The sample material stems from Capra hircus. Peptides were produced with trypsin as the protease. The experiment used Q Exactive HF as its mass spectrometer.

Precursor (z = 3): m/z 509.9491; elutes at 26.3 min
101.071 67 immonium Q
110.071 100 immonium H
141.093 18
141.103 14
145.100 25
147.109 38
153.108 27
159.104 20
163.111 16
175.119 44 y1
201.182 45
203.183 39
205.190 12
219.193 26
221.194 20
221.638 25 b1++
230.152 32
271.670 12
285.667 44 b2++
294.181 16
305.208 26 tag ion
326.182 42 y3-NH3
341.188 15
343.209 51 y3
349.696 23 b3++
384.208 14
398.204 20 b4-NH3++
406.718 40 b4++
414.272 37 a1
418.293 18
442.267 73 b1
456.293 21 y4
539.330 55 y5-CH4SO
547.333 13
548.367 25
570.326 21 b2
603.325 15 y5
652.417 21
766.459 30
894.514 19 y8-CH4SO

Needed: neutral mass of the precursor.
Applying (m/z − 1.00728) × 3 yields 1526.825 Da.

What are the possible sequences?
[+304.2054]-HQQNIM[+15.9949]IPAR [confident, 99%]

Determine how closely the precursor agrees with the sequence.
That is an error of -2.6 ppm, since the calculated m/z is 509.9504.